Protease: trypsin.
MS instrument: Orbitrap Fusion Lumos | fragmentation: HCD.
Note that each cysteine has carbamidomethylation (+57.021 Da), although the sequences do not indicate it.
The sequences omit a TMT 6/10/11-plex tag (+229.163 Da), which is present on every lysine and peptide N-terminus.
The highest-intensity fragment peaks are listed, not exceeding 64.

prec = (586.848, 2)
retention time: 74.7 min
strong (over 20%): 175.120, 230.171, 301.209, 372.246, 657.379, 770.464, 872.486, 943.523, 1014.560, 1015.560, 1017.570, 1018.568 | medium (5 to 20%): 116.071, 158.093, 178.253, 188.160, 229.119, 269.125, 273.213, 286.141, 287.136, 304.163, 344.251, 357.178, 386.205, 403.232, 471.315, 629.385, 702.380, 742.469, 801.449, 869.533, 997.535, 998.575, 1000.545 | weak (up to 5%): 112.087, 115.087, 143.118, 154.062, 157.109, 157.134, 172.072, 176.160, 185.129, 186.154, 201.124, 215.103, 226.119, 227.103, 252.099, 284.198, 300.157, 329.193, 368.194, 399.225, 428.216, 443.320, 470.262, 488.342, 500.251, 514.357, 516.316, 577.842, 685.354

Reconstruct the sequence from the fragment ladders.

A neutral mass of 1171.681 Da follows from the precursor at m/z 586.848 with charge 2+.

y ions: C-terminus first, starting mass water plus a proton (19.018):
y1 175.120: +156.102 = R
y2 304.163: +129.043 = E
y3 403.232: +99.069 = V
y4 516.316: +113.084 = L/I
y? 702.380: +186.064 = a gap (could be W, or A + D, or E + G, in either order)
y? 801.449: +99.069 = V
y? 872.486: +71.037 = A
Beyond the last y ion, up to the whole peptide (MH+): 300.20 = A with the terminal +229.16

Stepping through the b ions from the N-terminus, beginning from a proton (1.007):
b1 301.209: +300.202 = A with the terminal +229.16
b2 372.246: +71.037 = A
b3 471.315: +99.069 = V
b? 657.379: +186.064 = a gap (could be W, or A + D, or E + G, in either order)
b? 770.464: +113.085 = L/I
b? 869.533: +99.069 = V
b? 998.575: +129.042 = E
Last b -> MH+ - H2O (whole peptide): 156.10 = R

Putting the steps together: AAV<gap 186.064>LVER. This is not a full sequence. L is written for L/I.

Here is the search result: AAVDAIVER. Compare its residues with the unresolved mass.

DA accounts for the 186.064 gap (calc. 186.064).
Whole peptide: calculated 1171.676 Da, measured 1171.681.

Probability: 0.99
Fragment annotation: imm R-NH3 112.087 | y1-H2O 157.109 | int AI-CO 157.134 | y1-NH3 158.093 | y1 175.120 | int AI 185.129 | int VE-CO 201.124 | int VD 215.103 | int VE 229.119 | cleaved tag 230.171 | a1 273.213 | int AIV 284.198 | int AVD 286.141 | y2-NH3 287.136 | int DAI 300.157 | b1 301.209 | y2 304.163 | a2 344.251 | int AVDA 357.178 | b2 372.246 | y3-NH3 386.205 | int VDAI 399.225 | y3 403.232 | a3 443.320 | b3 471.315 | y4 516.316 | prec-H2O²⁺ 577.842 | a5 629.385 | b5 657.379 | y6-NH3 685.354 | y6 702.380 | a6 742.469 | b6 770.464 | y7 801.449 | b7 869.533 | y8 872.486 | b8 998.575